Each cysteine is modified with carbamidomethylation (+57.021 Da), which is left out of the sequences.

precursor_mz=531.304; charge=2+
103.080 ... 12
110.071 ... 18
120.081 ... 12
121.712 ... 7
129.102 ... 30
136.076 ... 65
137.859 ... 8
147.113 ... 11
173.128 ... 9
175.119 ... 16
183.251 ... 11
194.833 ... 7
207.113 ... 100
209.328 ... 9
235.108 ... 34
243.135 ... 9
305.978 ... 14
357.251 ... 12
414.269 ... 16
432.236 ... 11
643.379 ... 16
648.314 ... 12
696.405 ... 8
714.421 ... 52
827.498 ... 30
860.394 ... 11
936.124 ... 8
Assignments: 147.113 [y1], 357.251 [y3], 414.269 [y4], 643.379 [y6], 714.421 [y7], 827.498 [y8], 235.108 [b2], 129.102 [y1-H2O], 696.405 [y7-H2O], 207.113 [a2], 136.076 [imm. Y]
Potential peptides:
#1 AYIATQGPLK - 0.99
Modified residues: none | From protein: Receptor-type tyrosine-protein phosphatase gamma (PTPRG, P23470) | Location: 920-929 | Protein's organism: Homo sapiens | Observed mass: 1060.593 Da

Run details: organism=Homo sapiens. Experimental condition: run type: fraction series; material: kidney cortex biopsy, pooled; fraction: gel slice 05. Protein cleavage by trypsin. The instrument used was Q Exactive HF.